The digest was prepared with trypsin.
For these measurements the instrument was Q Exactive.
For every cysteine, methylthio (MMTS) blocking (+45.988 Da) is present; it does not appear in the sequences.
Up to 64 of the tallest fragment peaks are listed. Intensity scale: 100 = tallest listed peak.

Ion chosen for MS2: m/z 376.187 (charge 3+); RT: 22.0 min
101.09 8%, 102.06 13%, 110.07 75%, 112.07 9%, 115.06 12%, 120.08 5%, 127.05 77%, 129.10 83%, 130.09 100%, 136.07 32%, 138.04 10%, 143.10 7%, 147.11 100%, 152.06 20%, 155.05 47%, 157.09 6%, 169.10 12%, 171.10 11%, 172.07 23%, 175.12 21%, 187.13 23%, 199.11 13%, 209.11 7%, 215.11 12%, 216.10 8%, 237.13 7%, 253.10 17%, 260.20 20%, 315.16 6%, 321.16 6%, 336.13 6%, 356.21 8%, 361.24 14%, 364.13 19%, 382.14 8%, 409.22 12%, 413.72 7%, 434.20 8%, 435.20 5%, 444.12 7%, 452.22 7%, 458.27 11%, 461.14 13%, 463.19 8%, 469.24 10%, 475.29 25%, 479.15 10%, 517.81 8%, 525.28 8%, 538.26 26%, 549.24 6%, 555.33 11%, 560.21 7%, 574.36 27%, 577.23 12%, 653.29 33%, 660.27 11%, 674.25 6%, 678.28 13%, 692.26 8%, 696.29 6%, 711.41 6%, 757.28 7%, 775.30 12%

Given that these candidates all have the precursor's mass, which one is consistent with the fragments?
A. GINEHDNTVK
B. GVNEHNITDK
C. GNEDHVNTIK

Candidate C.

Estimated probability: 99%
Peak identities:
* 110.07 = Imm-H
* 129.10 = y_1-18
* 130.09 = y_1-17
* 147.11 = y_1
* 172.07 = b_2
* 260.20 = y_2
* 356.21 = y_6^2+
* 361.24 = y_3
* 364.13 = int(EDH-18)
* 382.14 = int(EDH)
* 413.72 = y_7^2+
* 458.27 = y_4-17
* 469.24 = y_8-18^2+
* 475.29 = y_4
* 574.36 = y_5
* 711.41 = y_6